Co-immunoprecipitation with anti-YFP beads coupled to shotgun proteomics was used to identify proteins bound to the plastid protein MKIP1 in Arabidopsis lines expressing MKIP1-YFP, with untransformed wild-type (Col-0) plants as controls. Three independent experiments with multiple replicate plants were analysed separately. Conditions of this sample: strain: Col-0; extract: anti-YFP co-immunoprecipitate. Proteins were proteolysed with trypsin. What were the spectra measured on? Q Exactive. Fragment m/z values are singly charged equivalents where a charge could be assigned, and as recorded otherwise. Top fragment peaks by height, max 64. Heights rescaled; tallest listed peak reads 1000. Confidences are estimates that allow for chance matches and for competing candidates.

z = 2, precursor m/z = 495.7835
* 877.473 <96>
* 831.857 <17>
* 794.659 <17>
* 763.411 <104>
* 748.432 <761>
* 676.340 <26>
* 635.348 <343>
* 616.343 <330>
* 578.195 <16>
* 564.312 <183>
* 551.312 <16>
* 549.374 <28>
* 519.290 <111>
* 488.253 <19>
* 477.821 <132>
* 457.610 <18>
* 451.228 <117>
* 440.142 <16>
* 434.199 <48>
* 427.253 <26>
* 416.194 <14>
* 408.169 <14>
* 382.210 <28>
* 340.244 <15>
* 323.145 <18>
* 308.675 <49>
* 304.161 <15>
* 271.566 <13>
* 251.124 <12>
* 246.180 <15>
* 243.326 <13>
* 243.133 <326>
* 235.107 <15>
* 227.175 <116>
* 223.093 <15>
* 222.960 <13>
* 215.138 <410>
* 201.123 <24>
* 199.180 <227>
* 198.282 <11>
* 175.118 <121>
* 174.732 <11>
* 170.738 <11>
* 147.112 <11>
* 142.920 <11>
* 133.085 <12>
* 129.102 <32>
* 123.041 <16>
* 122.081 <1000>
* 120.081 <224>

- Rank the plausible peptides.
  * LELALFER | very strong

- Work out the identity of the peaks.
  748.432  y6
215.138  a2
635.348  y5
243.133  b2
120.081  imm(F)
564.312  y4
175.118  y1
451.228  y3
877.473  y7
434.199  y3-NH3
427.253  b4
304.161  y2

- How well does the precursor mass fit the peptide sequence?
  Taking 495.7846 as the calculated m/z, the error equals -2.2 ppm.

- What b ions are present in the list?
  b2 and b4.

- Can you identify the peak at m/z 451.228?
  Peak at m/z 451.228, assigned y3: the last 3 residues (FER), charge 1+.